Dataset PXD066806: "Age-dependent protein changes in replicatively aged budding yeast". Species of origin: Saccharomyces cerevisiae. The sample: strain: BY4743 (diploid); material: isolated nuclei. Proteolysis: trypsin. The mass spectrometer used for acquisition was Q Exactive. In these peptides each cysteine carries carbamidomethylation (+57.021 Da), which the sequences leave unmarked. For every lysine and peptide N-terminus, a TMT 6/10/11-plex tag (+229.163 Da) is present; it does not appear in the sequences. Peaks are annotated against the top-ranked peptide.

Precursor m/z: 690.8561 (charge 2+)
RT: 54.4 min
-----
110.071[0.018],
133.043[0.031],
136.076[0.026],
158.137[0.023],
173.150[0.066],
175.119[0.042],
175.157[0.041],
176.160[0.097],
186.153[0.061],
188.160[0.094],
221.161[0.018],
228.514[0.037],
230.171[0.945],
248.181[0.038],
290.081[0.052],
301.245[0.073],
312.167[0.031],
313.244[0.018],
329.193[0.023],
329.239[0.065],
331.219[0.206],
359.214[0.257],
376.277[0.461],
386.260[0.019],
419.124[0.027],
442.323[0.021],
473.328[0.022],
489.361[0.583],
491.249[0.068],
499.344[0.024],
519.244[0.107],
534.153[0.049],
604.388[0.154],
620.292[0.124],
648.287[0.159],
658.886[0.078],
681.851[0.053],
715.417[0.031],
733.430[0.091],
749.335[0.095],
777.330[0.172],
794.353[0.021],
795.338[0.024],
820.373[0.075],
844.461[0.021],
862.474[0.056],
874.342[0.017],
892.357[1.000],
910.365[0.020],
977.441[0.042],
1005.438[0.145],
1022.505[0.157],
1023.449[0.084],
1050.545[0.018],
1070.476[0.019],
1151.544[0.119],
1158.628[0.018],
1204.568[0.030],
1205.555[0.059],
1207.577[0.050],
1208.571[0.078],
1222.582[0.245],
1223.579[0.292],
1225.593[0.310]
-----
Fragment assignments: b5 892.357, cleaved tag 230.171, y2 489.361, y1 376.277, b1 359.214, a1 331.219, b4 777.330, b3 648.287, y6 1022.505, y3 604.388, b6 1005.438, a3 620.292, b2 519.244, a4 749.335, y4 733.430, a2 491.249, y5 862.474, precursor-H2O^2+ 681.851, int CE 290.081, int CEED 534.153, a6 977.441, imm C(cam) 133.043, y4-H2O 715.417, int CEE 419.124, y5-H2O 844.461, b5-H2O 874.342
Sequences that fit: {"ECEEDIK": "secure"}
Mods: only the fixed ones
Elemental formula: C52[13C]8H99N11[15N]2O21S
Monoisotopic mass: 1379.7008 Da
Precursor mass error: -2.3 ppm
Intensity explained: 68%
Cleavages seen: 6 of 6
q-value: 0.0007
Protein: Putative proline--tRNA ligase YHR020W (YHR020W, P38708)
Protein's organism: Saccharomyces cerevisiae
Termini: one end was not made by the enzyme
Residues the ladder does not order: none